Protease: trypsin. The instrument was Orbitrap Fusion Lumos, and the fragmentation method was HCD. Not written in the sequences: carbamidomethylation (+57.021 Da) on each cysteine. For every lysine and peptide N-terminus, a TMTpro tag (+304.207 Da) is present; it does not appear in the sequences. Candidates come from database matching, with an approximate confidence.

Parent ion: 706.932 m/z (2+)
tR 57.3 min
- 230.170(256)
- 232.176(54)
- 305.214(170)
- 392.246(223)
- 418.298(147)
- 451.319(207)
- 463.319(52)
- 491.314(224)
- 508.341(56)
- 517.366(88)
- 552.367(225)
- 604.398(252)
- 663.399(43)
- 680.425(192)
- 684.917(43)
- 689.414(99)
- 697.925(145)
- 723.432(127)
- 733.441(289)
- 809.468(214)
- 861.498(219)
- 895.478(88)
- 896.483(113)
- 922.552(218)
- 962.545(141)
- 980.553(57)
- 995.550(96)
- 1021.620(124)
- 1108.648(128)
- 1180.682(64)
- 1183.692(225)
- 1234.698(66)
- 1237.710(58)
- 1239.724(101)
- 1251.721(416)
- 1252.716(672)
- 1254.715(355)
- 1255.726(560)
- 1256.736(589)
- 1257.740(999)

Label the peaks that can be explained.
mz,ion
305.214,intact tag
392.246,b1
451.319,y1
463.319,a2
491.314,b2
552.367,y2
604.398,b3
663.399,y3-NH3
680.425,y3
697.925,parent-H2O^2+
733.441,b4
809.468,y4
861.498,b5
922.552,y5
962.545,b6
1021.620,y6

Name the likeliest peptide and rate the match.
{"SVLEQTK": "almost certain, 99%"}